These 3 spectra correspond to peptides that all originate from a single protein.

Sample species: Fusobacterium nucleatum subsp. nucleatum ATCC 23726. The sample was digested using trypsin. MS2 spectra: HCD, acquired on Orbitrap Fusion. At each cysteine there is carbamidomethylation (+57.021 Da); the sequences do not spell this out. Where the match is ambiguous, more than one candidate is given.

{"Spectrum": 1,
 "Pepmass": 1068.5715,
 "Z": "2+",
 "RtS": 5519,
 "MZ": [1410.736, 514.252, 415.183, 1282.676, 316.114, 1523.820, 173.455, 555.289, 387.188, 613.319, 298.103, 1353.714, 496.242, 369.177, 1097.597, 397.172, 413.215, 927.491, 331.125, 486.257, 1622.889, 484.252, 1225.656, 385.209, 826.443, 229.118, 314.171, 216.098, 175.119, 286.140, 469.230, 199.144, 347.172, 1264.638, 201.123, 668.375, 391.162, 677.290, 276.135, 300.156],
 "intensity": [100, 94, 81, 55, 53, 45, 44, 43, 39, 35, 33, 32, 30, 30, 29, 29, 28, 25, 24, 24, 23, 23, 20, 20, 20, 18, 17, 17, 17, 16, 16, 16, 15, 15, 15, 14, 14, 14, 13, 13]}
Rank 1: EADVVVIGAGGAGLTSAIAAHEK [0.99]
Peak annotations: 199.14 internal VV, 286.14 internal ADV, 298.10 b(3)-H2O, 314.17 internal DVV, 316.11 b(3), 385.21 internal ADVV, 387.19 a(4), 397.17 b(4)-H2O, 413.22 y(3), 415.18 b(4), 484.25 y(4), 486.26 a(5), 496.24 b(5)-H2O, 514.25 b(5), 555.29 y(5), 613.32 b(6), 668.38 y(6), 826.44 y(8), 927.49 y(9), 1097.60 y(11), 1225.66 y(13), 1282.68 y(14), 1353.71 y(15), 1410.74 y(16), 1523.82 y(17), 1622.89 y(18)

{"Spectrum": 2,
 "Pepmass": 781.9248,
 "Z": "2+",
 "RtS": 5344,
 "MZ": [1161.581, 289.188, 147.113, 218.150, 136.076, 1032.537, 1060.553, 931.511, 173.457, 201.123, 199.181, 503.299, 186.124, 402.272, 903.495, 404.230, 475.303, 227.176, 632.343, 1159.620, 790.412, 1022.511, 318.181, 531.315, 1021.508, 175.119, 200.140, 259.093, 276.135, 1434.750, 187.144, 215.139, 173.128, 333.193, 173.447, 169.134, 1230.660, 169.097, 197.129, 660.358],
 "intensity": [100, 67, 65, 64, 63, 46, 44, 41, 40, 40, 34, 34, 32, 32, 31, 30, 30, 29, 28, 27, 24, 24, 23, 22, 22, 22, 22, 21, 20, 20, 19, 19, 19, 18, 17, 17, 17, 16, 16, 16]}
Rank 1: KGFAVEGTLEEIAAK [0.99]
Peak annotations: 147.11 y(1), 169.10 b(2)-NH3, 186.12 b(2), 187.14 internal TL-CO, 197.13 internal TL-H2O, 200.14 y(2)-H2O, 201.12 y(2)-NH3, 215.14 internal TL, 218.15 y(2), 259.09 internal EE, 276.14 internal GFA, 289.19 y(3), 318.18 internal FAV, 333.19 b(3), 402.27 y(4), 404.23 b(4), 475.30 a(5), 503.30 b(5), 531.32 y(5), 632.34 b(6), 660.36 y(6), 790.41 b(8), 903.50 b(9), 931.51 y(9), 1032.54 b(10), 1060.55 y(10), 1159.62 y(11), 1161.58 b(11), 1230.66 y(12), 1434.75 y(14)

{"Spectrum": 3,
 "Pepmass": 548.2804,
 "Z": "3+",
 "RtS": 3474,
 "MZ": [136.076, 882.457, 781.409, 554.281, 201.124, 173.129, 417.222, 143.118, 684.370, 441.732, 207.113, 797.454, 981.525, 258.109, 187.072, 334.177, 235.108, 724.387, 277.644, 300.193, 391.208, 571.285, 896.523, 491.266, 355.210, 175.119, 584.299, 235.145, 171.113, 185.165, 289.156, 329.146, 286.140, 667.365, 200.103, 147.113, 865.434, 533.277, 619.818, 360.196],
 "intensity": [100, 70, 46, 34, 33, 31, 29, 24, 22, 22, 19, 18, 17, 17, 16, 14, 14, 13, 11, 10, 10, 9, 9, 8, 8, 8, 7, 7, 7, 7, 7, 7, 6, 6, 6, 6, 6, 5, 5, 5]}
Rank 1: GLYAAGEVTGGIHGANR [0.99]
Peak annotations: 136.08 Imm-Y, 143.12 a(2), 171.11 b(2), 175.12 y(1), 187.07 internal GE, 200.10 internal AAG, 207.11 internal YA-CO, 235.11 internal YA, 258.11 internal AGE, 277.64 y(5)^2+, 286.14 internal GEV, 329.15 internal AAGE, 334.18 b(3), 360.20 y(3), 391.21 y(8)^2+, 417.22 y(4), 441.73 y(9)^2+, 491.27 y(10)^2+, 533.28 b(6), 554.28 y(5), 584.30 y(12)^2+, 619.82 y(13)^2+, 667.37 y(6), 724.39 y(7), 781.41 y(8), 865.43 y(9)-NH3, 882.46 y(9), 981.53 y(10)
Looks chimeric with: SLVILTDHAK, charge 2, m/z 548.82; its peaks: 147.11 y(1), 201.12 b(2), 300.19 b(3), 355.21 y(3), 571.29 y(5), 684.37 y(6), 797.45 y(7), 896.52 y(8)

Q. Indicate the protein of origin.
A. Urocanate reductase (HMPREF0397_1462, D5RE27).

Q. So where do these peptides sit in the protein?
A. EADVVVIGAGGAGLTSAIAAHEK (133-155), KGFAVEGTLEEIAAK (444-458), GLYAAGEVTGGIHGANR (533-549).

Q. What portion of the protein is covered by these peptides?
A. Covered: 55 of 577 residues = 10%.